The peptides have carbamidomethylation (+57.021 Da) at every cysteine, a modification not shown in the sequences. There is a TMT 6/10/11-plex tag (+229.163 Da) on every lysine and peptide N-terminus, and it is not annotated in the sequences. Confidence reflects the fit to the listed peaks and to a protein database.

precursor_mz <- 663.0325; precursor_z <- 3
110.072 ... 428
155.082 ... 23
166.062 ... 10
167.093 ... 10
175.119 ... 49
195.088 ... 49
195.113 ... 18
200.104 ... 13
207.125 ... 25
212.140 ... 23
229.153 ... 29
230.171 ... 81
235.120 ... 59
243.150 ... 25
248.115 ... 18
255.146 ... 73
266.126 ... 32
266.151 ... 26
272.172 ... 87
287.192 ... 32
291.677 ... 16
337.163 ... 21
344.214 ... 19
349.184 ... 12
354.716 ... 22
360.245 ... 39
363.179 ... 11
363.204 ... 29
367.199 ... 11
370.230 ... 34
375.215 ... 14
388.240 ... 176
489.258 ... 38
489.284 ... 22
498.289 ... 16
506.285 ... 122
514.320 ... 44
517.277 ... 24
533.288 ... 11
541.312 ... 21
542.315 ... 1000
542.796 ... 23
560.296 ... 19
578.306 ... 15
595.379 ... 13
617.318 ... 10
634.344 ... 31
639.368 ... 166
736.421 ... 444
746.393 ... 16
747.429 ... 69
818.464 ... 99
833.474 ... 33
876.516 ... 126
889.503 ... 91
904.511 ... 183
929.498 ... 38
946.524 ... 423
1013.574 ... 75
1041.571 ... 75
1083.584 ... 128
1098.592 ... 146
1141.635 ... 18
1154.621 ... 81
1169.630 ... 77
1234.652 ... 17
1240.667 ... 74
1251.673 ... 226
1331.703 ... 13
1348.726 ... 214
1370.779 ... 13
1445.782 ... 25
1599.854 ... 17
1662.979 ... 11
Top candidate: GTPGPPPAHGAALQPHPR, probability 99%
Modifications: only the fixed ones
Elemental formula: C86[13C]4H140N27[15N]O23
Calculated mass: 1986.0751 Da
Share of listed intensity explained: 93%
Backbone bonds with an ion: 15 of 17
Source protein: Thyroid receptor-interacting protein 6 (TRIP6, Q15654)
Taxon: Homo sapiens
Residues the ladder does not order: P3-G4, P15-H16
What each peak is:
110.072	immonium H
155.082	PG internal
167.093	HG-CO internal
175.119	y1
195.088	HG internal
195.113	PP internal
200.104	GAA internal
207.125	PH-CO internal
230.171	tag ion
235.120	PH internal
255.146	y2-NH3
266.126	AHG internal
266.151	PPA internal
272.172	y2
287.192	b1
337.163	AHGA internal
360.245	a2
363.179	QPH internal
363.204	PPPA internal
370.230	b2-H2O
388.240	b2
489.258	y4-NH3
506.285	y4
514.320	a4
517.277	PGPPPA internal
542.315	b4
617.318	y5-NH3
634.344	y5
639.368	b5
736.421	b6
747.429	y6
818.464	y7
833.474	b7
876.516	a8
889.503	y8
904.511	b8
929.498	y9-NH3
946.524	y9
1013.574	a9
1041.571	b9
1083.584	y10
1098.592	b10
1141.635	a11
1154.621	y11
1169.630	b11
1234.652	y12-NH3
1240.667	b12
1251.673	y12
1331.703	y13-NH3
1348.726	y13
1445.782	y14
1599.854	y16

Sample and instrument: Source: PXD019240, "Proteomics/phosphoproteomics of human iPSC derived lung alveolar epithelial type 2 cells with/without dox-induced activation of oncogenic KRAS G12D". Sample: Homo sapiens. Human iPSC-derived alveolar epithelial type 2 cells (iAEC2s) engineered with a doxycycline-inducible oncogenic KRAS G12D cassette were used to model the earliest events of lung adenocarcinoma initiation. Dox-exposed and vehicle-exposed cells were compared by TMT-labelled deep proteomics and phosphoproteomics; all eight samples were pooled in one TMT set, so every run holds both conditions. Protease for the digest: trypsin. Data acquired on Q Exactive HF-X. Multiply charged fragments may be listed at their singly charged m/z, since the data were charge-deconvoluted.